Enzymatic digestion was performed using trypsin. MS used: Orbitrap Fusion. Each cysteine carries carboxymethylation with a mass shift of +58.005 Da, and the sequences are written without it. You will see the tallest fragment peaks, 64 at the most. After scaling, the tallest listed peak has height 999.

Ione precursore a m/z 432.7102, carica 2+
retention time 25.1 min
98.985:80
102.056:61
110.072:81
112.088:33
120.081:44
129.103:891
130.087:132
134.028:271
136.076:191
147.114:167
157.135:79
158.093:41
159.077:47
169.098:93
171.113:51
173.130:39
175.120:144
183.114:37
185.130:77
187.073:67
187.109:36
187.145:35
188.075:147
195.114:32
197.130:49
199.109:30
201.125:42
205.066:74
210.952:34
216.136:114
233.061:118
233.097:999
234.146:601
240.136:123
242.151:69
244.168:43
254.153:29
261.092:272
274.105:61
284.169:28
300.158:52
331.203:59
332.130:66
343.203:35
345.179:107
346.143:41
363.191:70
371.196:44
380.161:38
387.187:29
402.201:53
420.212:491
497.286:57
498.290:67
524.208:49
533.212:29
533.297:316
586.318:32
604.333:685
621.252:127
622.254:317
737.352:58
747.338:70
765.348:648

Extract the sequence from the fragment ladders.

Precursor (2+) at m/z 432.7102: neutral mass 863.406 Da.

Beginning at water plus a proton (19.018), read the y ions from the C-terminus:
y1 147.114: +128.096 = K
y2 234.146: +87.032 = S
y3 363.191: +129.045 = E
y4 420.212: +57.021 = G
y5 533.297: +113.085 = L/I
y6 604.333: +71.036 = A
y7 765.348: +161.015 = C(+58.01)
From the last y ion up to MH+: 99.07 = V

Take a proton (1.007) as the start and read the b series from the N-terminus:
b2 261.092: +260.085 = perhaps C(+58.01) + V, or E + M (order unknown)
b3 332.130: +71.038 = A

It matches VCALGESK, which is 863.406 Da by calculation. Note that the steps do not separate L from I.

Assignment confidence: very strong
Annotated peaks: 102.056 imm. E; 129.103 y1-H2O; 130.087 y1-NH3; 147.114 y1; 157.135 internal AL-CO; 159.077 internal GE-CO; 171.113 internal LG; 185.130 internal AL; 187.073 internal GE; 205.066 internal CA-CO; 216.136 y2-H2O; 233.061 internal CA; 233.097 a2; 234.146 y2; 242.151 internal ALG; 261.092 b2; 274.105 internal GES; 300.158 internal LGE; 332.130 b3; 345.179 y3-H2O; 346.143 internal CAL; 363.191 y3; 371.196 internal ALGE; 387.187 internal LGES; 402.201 y4-H2O; 420.212 y4; 533.297 y5; 586.318 y6-H2O; 604.333 y6; 747.338 y7-H2O; 765.348 y7